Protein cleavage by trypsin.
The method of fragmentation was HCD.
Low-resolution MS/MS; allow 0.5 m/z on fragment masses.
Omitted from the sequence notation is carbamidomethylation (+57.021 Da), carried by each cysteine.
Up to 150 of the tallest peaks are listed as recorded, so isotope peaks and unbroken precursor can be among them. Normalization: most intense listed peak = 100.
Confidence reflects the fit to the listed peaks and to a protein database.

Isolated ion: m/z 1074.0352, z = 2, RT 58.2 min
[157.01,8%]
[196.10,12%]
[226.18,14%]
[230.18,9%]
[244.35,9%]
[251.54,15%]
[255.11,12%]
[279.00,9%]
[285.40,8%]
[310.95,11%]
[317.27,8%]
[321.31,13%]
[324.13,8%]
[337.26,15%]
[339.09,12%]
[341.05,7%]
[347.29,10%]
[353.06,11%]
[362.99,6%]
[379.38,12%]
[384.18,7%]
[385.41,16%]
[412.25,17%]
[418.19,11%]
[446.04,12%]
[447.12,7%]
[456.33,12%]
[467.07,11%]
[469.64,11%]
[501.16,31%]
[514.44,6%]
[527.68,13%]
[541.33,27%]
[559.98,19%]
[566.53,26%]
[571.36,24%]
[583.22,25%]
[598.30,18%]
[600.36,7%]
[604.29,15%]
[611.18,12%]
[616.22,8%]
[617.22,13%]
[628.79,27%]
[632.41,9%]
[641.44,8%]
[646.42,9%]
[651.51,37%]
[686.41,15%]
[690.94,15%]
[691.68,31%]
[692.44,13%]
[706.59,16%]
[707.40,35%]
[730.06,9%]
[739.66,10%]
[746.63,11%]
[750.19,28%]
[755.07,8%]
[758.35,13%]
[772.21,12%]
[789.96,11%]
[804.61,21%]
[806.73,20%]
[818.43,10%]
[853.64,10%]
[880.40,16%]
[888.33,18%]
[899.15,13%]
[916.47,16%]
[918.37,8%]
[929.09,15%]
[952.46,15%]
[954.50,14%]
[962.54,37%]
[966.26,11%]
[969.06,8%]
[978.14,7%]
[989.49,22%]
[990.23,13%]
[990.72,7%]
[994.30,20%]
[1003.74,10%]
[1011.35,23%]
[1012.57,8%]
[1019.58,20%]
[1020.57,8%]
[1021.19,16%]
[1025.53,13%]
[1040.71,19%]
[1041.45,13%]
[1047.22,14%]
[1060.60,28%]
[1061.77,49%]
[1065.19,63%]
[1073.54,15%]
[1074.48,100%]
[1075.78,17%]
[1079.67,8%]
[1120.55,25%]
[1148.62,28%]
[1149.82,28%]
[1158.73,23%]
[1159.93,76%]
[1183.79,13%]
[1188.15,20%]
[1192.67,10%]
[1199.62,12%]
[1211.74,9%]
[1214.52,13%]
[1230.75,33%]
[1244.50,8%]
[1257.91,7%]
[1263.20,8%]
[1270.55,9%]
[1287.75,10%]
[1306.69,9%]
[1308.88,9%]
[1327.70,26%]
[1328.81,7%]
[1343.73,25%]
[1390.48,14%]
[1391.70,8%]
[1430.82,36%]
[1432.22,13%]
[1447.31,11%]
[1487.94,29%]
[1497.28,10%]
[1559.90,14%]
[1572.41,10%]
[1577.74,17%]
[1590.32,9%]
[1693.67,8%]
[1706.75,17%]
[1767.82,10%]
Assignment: VDKDTTGSANPVYLDGEPIR, probability 90%
Molecular formula: C92H147N25O34 | Calculated mass: 2146.0542 Da | Precursor mass error: +0.8 ppm | Explained intensity: 17% | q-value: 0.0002 | Protein's organism: Deinococcus radiodurans
Peaks accounted for: 385.41 is y_3, 514.44 is y_4, 541.33 is b_5-H2O, 571.36 is y_5, 632.41 is a_6, 686.41 is y_6, 962.54 is y_8, 989.49 is b_10, 1061.77 is y_9, 1065.19 is precursor-H2O^2+, 1158.73 is y_10, 1343.73 is y_12, 1430.82 is y_13, 1487.94 is y_14